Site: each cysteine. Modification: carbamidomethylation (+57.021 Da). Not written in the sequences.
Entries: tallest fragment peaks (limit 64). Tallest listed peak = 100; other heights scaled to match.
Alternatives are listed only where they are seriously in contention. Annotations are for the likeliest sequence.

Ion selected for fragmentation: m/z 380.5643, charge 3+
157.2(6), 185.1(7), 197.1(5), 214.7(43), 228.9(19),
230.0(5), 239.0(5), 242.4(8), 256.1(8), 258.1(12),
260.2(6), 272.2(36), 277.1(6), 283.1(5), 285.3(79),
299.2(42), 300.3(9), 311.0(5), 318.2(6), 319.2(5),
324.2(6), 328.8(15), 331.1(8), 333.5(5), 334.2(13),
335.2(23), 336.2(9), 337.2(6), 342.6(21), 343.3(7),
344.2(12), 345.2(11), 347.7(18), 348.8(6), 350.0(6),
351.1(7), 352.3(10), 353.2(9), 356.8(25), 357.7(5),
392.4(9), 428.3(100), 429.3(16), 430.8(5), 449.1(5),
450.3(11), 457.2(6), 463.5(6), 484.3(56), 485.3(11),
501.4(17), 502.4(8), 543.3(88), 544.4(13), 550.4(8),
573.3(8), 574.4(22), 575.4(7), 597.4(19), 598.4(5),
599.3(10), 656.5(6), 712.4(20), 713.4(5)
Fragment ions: {"260.2": "y2", "428.3": "y4", "214.7": "y4(2+)", "543.3": "y5", "272.2": "y5(2+)", "656.5": "y6", "328.8": "y6(2+)", "256.1": "b2", "484.3": "b4", "597.4": "b5", "299.2": "b5(2+)", "712.4": "b6", "356.8": "b6(2+)", "347.7": "b6-H2O(2+) or y9(3+)", "429.3": "y4+i", "485.3": "b4+i", "544.4": "y5+i", "598.4": "b5+i", "713.4": "b6+i"}
Proposed sequence: VRDLLDPALK (near certain)
Chemical formula: C51H90N14O15; Theoretical neutral mass: 1138.6710 Da; Precursor mass error: +0.1 ppm; Source protein: Kinesin-like protein (TCDM_08966, V5D733); Position in protein: 253-262; Species: Trypanosoma cruzi

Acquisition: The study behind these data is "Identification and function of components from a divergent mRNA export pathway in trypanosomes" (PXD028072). The analysed material came from Trypanosoma cruzi Dm28c. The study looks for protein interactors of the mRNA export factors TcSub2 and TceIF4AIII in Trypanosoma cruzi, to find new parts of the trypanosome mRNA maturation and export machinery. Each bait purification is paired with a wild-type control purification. Sample details: strain: Dm28c; genotype: wild type. Proteins were subjected to digestion with trypsin. Run on LTQ Orbitrap XL ETD. Fragments were measured at unit resolution, so match them within 0.5 m/z.